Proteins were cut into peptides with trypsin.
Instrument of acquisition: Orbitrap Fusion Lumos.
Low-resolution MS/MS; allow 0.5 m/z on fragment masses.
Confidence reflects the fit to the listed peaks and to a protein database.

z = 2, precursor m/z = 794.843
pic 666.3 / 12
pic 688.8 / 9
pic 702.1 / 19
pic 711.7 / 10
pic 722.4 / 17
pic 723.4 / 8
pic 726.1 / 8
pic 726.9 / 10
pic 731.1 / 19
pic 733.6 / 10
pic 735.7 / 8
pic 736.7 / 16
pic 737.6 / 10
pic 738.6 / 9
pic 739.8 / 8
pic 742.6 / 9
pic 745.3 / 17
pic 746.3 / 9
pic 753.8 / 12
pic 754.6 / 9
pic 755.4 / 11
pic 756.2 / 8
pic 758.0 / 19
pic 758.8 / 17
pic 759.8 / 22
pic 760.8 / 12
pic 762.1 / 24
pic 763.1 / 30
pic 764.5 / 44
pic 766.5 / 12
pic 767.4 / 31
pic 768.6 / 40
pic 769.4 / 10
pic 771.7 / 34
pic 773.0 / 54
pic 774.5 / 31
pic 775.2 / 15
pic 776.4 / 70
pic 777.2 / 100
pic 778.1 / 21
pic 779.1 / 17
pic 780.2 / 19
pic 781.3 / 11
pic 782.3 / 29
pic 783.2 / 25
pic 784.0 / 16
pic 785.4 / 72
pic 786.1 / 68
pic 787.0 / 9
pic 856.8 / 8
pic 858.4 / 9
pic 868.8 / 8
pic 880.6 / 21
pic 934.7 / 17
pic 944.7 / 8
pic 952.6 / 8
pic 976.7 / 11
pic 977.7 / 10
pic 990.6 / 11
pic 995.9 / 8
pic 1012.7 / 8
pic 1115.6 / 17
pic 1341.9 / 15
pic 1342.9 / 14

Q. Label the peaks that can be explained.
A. 880.6 (y(7)), 766.5 (y(12)(2+)), 785.4 (parent-18(2+))

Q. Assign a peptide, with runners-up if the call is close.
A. GEYDEDSRYPETK
Chance of being right: 99%

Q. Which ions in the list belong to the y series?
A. y7 and y12.

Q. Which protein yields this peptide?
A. Vacuolar protein sorting-associated protein 29 (SELMODRAFT_270833, D8RGA4), residues 62 to 74.

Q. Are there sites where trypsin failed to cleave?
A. Count: 1. Location: after R8.

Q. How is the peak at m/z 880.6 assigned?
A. The ion y(7) accounts for m/z 880.6: the last 7 residues (SRYPETK), charge 1+.